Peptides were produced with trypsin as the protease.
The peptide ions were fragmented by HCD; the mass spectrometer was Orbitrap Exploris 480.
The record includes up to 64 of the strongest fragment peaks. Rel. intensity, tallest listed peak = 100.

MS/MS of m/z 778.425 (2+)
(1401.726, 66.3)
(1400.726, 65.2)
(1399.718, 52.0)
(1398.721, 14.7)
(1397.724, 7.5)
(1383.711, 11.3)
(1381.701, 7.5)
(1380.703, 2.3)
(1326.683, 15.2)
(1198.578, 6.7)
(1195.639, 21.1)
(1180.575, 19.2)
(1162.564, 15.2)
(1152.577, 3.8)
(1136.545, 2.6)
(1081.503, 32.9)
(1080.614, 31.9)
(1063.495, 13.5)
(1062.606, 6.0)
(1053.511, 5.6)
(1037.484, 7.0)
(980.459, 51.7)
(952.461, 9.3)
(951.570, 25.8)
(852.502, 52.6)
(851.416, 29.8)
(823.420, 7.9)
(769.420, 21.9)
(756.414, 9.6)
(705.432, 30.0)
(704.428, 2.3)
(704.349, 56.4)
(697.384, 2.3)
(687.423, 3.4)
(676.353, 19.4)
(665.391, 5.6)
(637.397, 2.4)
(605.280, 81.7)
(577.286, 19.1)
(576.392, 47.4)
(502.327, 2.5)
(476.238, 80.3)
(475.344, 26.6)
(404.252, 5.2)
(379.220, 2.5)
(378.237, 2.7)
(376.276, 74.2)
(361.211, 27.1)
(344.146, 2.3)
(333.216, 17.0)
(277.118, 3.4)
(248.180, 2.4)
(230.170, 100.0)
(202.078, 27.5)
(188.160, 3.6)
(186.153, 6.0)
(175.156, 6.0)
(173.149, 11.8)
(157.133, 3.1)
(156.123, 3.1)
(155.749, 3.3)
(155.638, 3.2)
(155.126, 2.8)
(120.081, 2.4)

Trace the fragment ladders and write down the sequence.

A precursor at m/z 778.425 with charge 2+ means a neutral mass of 1554.835 Da.

Reading from the C-terminal end, the y series starts at water plus a proton (19.018):
y1 376.276: +357.258 = K(+229.16)
y2 475.344: +99.068 = V
y3 576.392: +101.048 = T
y4 705.432: +129.040 = E
y5 852.502: +147.070 = F
y6 951.570: +99.068 = V
y7 1080.614: +129.044 = E
y8 1195.639: +115.025 = D
Last y ion to whole peptide (MH+): 360.20 = M with the terminal +229.16

Stepping through the b ions from the N-terminus, beginning from a proton (1.007):
b1 361.211: +360.204 = M with the terminal +229.16
b2 476.238: +115.027 = D
b3 605.280: +129.042 = E
b4 704.349: +99.069 = V
b5 851.416: +147.067 = F
b6 980.459: +129.043 = E
b7 1081.503: +101.044 = T
b8 1180.575: +99.072 = V
What is left from the last b ion to MH+ less water: 357.26 = K(+229.16)

The match is the peptide [+229.1629]-MDEVFETVK[+229.1629]. Its calculated mass is 1554.837 Da.

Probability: 0.99
Ions assigned: 120.081 (F immonium) | 230.170 (whole tag) | 277.118 (FE internal) | 333.216 (a1) | 344.146 (DEV internal) | 361.211 (b1) | 376.276 (y1) | 475.344 (y2) | 476.238 (b2) | 576.392 (y3) | 577.286 (a3) | 605.280 (b3) | 676.353 (a4) | 687.423 (y4-18) | 704.349 (b4) | 705.432 (y4) | 769.420 (precursor-18(2+)) | 823.420 (a5) | 851.416 (b5) | 852.502 (y5) | 951.570 (y6) | 952.461 (a6) | 980.459 (b6) | 1053.511 (a7) | 1062.606 (y7-18) | 1063.495 (b7-18) | 1080.614 (y7) | 1081.503 (b7) | 1152.577 (a8) | 1162.564 (b8-18) | 1180.575 (b8) | 1195.639 (y8)